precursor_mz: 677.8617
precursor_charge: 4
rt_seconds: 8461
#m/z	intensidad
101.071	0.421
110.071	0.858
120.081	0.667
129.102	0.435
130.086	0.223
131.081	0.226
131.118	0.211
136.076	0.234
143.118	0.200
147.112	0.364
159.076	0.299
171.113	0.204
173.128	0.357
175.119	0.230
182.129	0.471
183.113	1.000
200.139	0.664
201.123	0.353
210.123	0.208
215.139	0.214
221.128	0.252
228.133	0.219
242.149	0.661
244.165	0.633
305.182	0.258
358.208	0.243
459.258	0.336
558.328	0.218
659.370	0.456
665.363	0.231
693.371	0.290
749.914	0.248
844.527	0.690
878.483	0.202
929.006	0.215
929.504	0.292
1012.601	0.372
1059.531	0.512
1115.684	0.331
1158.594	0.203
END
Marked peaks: 147.11 is y1, 305.18 is y3, 693.37 is y13^2+, 749.91 is y14^2+, 878.48 is y17^2+, 929.01 is y18^2+, 665.36 is y19^3+, 228.13 is b2, 129.10 is y1-H2O, 130.09 is y1-NH3, 210.12 is b2-H2O, 101.07 is a1, 200.14 is a2, 110.07 is immonium H, 929.50 is y18^2+ isotope
Best candidate: QVSASELHTSGILGPETLRDLAQGTK
Est. probability: 90%
Mods: none
Bond coverage: 8 of 25
Protein: Epiplakin (EPPK1, P58107)
Observed mass: 2707.418 Da

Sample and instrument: Sample source (organism): Homo sapiens. Conditions of this sample: material: breast tumour tissue (FFPE) spiked with super-SILAC mix. Digested with trypsin. The data were collected using HCD fragmentation.